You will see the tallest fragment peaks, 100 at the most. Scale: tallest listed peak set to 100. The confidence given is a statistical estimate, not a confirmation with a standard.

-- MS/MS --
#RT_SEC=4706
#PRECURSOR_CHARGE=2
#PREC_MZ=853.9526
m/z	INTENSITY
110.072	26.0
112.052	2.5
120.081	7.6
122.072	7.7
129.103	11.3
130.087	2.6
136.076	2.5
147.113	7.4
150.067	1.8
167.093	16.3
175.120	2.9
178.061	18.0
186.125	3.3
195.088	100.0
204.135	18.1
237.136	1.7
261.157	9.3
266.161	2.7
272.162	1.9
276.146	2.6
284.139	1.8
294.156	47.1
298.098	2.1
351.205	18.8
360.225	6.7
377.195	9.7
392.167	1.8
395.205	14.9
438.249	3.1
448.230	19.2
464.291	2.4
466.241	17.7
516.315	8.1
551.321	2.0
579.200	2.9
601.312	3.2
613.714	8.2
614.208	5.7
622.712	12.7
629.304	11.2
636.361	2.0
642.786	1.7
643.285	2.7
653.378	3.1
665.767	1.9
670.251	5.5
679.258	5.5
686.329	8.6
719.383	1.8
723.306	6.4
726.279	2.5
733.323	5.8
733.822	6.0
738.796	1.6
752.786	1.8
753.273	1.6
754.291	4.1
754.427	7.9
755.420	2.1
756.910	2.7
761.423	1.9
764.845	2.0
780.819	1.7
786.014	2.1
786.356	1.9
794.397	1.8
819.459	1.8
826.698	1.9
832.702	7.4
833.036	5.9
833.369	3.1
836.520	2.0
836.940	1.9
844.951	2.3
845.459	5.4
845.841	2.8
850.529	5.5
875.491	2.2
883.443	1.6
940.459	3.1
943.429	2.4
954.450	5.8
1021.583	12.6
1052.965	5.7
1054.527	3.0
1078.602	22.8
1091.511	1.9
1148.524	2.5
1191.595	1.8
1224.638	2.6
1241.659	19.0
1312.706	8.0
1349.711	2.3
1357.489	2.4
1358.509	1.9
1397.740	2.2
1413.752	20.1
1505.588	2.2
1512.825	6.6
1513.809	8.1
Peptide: GHVTAYGPGLTHGVVNK, 99%
Modified residues: none
Molecular formula: C76H119N23O22
Mass error: +0.4 ppm
Explained intensity: 63%
Bond coverage: 12 of 16
Source protein: Filamin-A (FLNA, P21333)
Position in protein: 1866-1882
Taxon: Homo sapiens
Observed mass: 1705.891 Da
Order not fixed by the main ion series: G1-H2, P8-L10, G13-V14
Annotated peaks: 147.11 (y(1) +K); 261.16 (y(2) +N); 360.23 (y(3) +V); 516.32 (y(5) +GV); 653.38 (y(6) +H); 754.43 (y(7) +T); 1021.58 (y(10) +PGL); 1078.60 (y(11) +G); 1241.66 (y(12) +Y); 1312.71 (y(13) +A); 1413.75 (y(14) +T); 1512.83 (y(15) +V); 756.91 (y(15)^2); 195.09 (b(2) +GH); 294.16 (b(3) +V); 395.21 (b(4) +T); 466.24 (b(5) +A); 629.30 (b(6) +Y); 686.33 (b(7) +G); 1054.53 (b(11)); 1191.60 (b(12) +H); 129.10 (y(1)-18); 130.09 (y(1)-17); 1224.64 (y(12)-17); 276.15 (b(3)-18); 377.20 (b(4)-18); 448.23 (b(5)-18); 167.09 (a(2)); 266.16 (a(3)); 438.25 (a(5)); 601.31 (a(6)); 844.95 (parent-18^2); 237.14 (internal HV); 272.16 (internal VTA); 110.07 (Imm-H); 136.08 (Imm-Y)

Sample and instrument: Species: Homo sapiens. Sample conditions: material: cells; extract: HLA class I bound peptides (immunoprecipitation); fraction: SCX fraction 3. Dissociation method: HCD.